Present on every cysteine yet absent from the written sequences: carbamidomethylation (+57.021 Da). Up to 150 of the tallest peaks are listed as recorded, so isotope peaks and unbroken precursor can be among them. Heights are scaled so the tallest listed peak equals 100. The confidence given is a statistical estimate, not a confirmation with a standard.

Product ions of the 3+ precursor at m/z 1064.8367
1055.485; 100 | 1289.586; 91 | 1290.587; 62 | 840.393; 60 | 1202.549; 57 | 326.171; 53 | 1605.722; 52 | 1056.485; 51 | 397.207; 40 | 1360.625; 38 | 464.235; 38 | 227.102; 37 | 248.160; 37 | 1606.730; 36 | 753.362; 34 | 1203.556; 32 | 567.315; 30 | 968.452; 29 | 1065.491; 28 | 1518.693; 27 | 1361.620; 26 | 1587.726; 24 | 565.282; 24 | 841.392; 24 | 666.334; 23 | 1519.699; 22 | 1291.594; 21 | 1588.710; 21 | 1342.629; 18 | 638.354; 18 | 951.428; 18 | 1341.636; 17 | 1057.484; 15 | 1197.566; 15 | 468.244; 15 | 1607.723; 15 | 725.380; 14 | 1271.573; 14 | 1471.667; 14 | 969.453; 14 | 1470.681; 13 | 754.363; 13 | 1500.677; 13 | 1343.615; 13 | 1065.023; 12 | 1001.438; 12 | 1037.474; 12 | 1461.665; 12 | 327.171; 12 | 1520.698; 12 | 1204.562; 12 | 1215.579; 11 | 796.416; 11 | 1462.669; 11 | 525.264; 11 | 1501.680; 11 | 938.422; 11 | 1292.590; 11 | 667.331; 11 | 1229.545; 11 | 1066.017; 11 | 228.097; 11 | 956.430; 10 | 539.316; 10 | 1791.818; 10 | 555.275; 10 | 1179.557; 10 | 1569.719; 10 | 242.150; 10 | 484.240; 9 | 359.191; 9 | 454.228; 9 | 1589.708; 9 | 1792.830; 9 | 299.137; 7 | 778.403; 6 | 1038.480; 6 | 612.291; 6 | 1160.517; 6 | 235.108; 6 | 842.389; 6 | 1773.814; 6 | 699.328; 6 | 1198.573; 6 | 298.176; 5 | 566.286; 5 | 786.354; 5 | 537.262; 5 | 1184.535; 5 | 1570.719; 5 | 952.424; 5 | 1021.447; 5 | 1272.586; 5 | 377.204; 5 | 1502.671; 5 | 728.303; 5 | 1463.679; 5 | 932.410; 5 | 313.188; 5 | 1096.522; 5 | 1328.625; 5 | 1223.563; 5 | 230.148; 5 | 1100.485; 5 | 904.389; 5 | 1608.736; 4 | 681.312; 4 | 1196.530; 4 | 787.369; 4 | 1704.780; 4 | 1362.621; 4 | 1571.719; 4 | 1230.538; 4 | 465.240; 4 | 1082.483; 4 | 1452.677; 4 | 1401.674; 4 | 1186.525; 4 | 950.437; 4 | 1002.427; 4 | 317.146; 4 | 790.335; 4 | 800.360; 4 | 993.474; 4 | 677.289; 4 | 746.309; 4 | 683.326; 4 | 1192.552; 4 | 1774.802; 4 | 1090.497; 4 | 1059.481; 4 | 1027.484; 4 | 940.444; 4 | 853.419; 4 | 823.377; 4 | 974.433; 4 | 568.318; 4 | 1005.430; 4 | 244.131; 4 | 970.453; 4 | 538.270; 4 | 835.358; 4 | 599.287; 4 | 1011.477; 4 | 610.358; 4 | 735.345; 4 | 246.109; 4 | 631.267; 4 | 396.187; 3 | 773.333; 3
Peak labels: y(2) +TK at 248.160, y(3) +E at 377.204, y(4) +S at 464.235, y(5) +T at 565.282, y(6) +T at 666.334, y(7) +S at 753.362, y(8) +S at 840.393, y(9) +Q at 968.452, y(10) +S at 1055.485, y(11) +F at 1202.549, y(12) +S at 1289.586, y(13) +A at 1360.625, y(14) +T at 1461.665, y(15) +G at 1518.693, y(16) +S at 1605.722, y(17) +V at 1704.780, y(18) +S at 1791.818, b(3) +AGI at 242.150, b(5) +PE at 468.244, b(6) +V at 567.315, b(7) +A at 638.354, b(8) +S at 725.380, b(9) +A at 796.416, b(14) at 1215.579, b(15) +W at 1401.674, y(2)-H2O at 230.148, y(3)-H2O at 359.191, y(7)-H2O at 735.345, y(8)-NH3 at 823.377, y(9)-H2O at 950.437, y(9)-NH3 at 951.428, y(10)-H2O at 1037.474, y(11)-H2O at 1184.535, y(12)-H2O at 1271.573, y(13)-H2O at 1342.629, y(15)-H2O at 1500.677, y(16)-H2O at 1587.726, y(16)-NH3 at 1588.710, y(18)-H2O at 1773.814, b(9)-H2O at 778.403, b(13)-H2O at 1096.522, b(14)-H2O at 1197.566, b(16)-H2O at 1470.681, a(6) at 539.316, a(7) at 610.358, internal-PE at 227.102, internal-SGT-H2O at 228.097, internal-SF at 235.108, internal-VSG at 244.131, internal-SGT at 246.109, internal-SGTA at 317.146, internal-PEV at 326.171, internal-GIPE at 397.207, internal-PEVAS at 484.240, internal-PEVASA at 555.275, internal-PEV isotope at 327.171, y(4) isotope at 465.240, y(5) isotope at 566.286, b(6) isotope at 568.318, y(6) isotope at 667.331, y(7) isotope at 754.363, y(8) isotope at 841.392, y(8) 2nd isotope at 842.389, y(9)-NH3 isotope at 952.424, y(9) isotope at 969.453, y(9) 2nd isotope at 970.453, y(10)-H2O isotope at 1038.480, y(10) isotope at 1056.485, y(10) 2nd isotope at 1057.484, b(14)-H2O isotope at 1198.573, y(11) isotope at 1203.556, y(11) 2nd isotope at 1204.562, y(12)-H2O isotope at 1272.586, y(12) isotope at 1290.587, y(12) 2nd isotope at 1291.594, y(12) 3rd isotope at 1292.590, y(13) isotope at 1361.620, y(13) 2nd isotope at 1362.621, y(14) isotope at 1462.669, y(14) 2nd isotope at 1463.679, y(15)-H2O isotope at 1501.680, y(15)-H2O 2nd isotope at 1502.671, y(15) isotope at 1519.699, y(15) 2nd isotope at 1520.698, y(16)-NH3 isotope at 1589.708, y(16) isotope at 1606.730, y(16) 2nd isotope at 1607.723, y(16) 3rd isotope at 1608.736, y(18) isotope at 1792.830
Interpretation: AGIPEVASAGSSSTWSVSGTASFSQSSTTSETK [0.99]
PTMs: none
Molecular formula: C133H210N36O55
Calculated mass: 3191.4742 Da
Error: +4.4 ppm
Share of listed intensity explained: 81%
Backbone bonds with an ion: 24 of 32
Precursor neutral mass: 3191.488 Da

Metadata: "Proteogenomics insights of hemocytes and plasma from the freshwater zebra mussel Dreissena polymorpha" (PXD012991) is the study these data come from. Sample species: Dreissena polymorpha. The protein sample was treated with trypsin for digestion. For these measurements the instrument was Q Exactive.